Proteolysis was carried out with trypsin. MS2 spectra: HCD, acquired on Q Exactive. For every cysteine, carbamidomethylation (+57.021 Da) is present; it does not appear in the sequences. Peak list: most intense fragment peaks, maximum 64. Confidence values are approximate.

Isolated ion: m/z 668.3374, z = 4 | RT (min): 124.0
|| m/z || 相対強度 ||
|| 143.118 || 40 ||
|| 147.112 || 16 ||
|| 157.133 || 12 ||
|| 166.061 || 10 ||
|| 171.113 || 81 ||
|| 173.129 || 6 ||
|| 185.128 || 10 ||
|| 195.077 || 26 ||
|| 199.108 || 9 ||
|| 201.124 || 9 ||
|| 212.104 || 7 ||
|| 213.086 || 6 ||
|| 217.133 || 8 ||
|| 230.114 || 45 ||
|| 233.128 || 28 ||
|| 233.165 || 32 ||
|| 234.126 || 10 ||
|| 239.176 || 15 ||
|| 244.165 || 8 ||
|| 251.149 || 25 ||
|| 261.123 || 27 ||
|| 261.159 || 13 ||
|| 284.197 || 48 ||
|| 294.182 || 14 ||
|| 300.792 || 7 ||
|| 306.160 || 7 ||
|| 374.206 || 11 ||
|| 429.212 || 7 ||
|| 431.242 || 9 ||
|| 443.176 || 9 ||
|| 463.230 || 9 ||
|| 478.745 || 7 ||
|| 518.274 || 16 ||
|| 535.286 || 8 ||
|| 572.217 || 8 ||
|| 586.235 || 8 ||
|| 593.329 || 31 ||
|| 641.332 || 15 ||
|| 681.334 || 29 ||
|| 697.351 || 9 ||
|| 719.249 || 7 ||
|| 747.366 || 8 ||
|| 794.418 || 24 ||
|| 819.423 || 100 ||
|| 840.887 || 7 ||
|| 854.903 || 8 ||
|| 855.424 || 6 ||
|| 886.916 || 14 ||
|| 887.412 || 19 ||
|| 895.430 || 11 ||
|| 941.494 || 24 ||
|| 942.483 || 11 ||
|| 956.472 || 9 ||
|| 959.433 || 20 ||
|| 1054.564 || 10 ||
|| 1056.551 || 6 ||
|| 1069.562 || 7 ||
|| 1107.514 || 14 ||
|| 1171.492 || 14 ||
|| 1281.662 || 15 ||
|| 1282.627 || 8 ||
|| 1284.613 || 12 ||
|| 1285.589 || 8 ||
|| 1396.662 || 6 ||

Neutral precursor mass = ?
2669.320 Da. Working: subtract the proton mass 1.00728 from the m/z, then multiply by 4.

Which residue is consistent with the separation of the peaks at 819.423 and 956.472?
The interval measures 137.049 and matches histidine (H), residue mass 137.059.

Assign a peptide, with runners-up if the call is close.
{"VALFPYLSVHM(+15.99)DPDIHPEPTTFK": 0.99}

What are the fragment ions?
147.112 is y1 +K, 294.182 is y2 +F, 593.329 is y5 +PTT, 819.423 is y7 +PE, 956.472 is y8 +H, 478.745 is y8 2+, 1069.562 is y9 +I, 535.286 is y9 2+, 1281.662 is y11 +PD, 641.332 is y11 2+, 1396.662 is y12 +D, 840.887 is y14 2+ +HM(+15.99), 747.366 is y19 3+, 171.113 is b2 +VA, 284.197 is b3 +L, 143.118 is a2, 374.206 is int. PYL, 463.230 is int. PDIH
Another precursor seems to contribute: TQPTDEEM(+15.99)LFIYSHFK [z=3] - 230.114 is b2, 431.242 is y3, 518.274 is y4, 681.334 is y5, 794.418 is y6